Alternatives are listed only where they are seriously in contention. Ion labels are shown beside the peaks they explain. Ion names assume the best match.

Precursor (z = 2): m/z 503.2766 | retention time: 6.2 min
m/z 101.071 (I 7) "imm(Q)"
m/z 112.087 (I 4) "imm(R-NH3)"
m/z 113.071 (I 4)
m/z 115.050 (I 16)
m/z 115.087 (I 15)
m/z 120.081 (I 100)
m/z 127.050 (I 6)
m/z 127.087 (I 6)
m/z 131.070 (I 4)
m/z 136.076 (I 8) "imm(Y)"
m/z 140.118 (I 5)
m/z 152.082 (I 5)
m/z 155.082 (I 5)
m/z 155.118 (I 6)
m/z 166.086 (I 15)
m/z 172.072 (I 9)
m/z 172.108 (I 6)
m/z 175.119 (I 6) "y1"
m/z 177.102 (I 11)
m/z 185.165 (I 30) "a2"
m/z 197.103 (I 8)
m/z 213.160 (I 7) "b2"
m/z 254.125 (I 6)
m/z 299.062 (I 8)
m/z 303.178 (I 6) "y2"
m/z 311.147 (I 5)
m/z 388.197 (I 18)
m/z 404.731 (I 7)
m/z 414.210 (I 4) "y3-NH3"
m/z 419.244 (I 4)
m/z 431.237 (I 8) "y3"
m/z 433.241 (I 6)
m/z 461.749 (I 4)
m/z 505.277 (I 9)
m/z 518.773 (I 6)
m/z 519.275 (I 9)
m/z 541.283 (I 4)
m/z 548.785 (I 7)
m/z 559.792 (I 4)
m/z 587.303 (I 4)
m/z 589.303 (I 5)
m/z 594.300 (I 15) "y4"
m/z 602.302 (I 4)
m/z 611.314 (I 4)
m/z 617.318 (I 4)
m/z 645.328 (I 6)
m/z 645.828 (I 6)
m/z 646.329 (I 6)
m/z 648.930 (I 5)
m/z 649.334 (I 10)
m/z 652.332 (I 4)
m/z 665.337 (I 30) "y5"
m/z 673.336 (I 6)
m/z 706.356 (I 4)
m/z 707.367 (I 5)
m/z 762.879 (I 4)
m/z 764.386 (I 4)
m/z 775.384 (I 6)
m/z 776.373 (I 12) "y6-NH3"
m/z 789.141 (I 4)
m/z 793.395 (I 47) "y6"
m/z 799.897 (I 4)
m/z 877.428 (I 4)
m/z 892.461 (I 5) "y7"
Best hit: LVQAYQQR
Confidence in the match: 0.99
Elemental formula: C44H72N14O13 | Monoisotopic mass: 1004.5403 Da | Precursor mass error: -1.7 ppm | Bond coverage: 7 of 7 | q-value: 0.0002 | Precursor neutral mass: 1004.539 Da

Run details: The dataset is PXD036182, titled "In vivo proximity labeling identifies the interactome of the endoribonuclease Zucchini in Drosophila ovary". The sample is from Drosophila melanogaster. Recorded for this sample: material: ovary; genotype: transgenic Zucchini-TurboID; treatment: bait: Zucchini-TurboID; extract: streptavidin-enriched biotinylated peptides. Peptides were generated by digestion with trypsin. Fragmentation: HCD; instrument: Orbitrap Eclipse.